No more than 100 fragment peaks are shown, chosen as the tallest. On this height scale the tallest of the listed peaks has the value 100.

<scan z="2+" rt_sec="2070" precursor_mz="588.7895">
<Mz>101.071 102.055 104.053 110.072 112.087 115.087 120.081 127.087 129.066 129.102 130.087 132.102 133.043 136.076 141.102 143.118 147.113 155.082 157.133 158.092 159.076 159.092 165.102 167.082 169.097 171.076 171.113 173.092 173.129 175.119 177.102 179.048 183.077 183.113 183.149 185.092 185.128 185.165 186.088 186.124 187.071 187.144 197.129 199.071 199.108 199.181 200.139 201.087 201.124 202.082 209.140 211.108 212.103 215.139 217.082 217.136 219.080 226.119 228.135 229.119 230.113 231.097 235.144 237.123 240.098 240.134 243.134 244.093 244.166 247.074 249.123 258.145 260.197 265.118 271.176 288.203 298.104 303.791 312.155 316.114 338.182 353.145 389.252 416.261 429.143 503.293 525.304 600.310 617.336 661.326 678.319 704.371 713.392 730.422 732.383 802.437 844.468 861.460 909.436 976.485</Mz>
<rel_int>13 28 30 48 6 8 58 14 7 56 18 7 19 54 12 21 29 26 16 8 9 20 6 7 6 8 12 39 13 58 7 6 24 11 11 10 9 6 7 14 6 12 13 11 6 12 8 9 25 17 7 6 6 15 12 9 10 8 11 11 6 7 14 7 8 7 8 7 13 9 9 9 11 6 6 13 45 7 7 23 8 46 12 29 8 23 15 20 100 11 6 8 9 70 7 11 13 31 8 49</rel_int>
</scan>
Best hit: EADMLNNTLR (confident, 99%)
Chemical formula: C47H81N15O18S | Monoisotopic mass: 1175.5605 Da | Mass error: +3.4 ppm | Bond coverage: 8 of 9 | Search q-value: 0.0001 | From protein: Rootletin-like isoform X1 (LOC116290534, A0A6P8HCS5) | Residues: 489-498 | Measured neutral mass: 1175.564 Da
Peak labels:
102.06 → a1
104.05 → M immonium
112.09 → R-NH3 immonium
158.09 → y1-NH3
173.09 → a2
175.12 → y1
183.08 → b2-H2O
201.09 → b2
271.18 → y2-NH3
288.20 → y2
298.10 → b3-H2O
316.11 → b3
389.25 → y3
429.14 → b4-H2O
503.29 → y4
600.31 → y5-NH3
617.34 → y5
713.39 → y6-NH3
730.42 → y6
861.46 → y7
976.49 → y8

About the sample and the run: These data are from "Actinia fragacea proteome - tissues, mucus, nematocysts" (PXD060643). Organism of origin: Actinia fragacea. Conditions of this sample: extract: SDT buffer protein extract, trypsin digest. Proteins were subjected to digestion with trypsin. The fragmentation method was HCD, and the measurements were made on Q Exactive HF.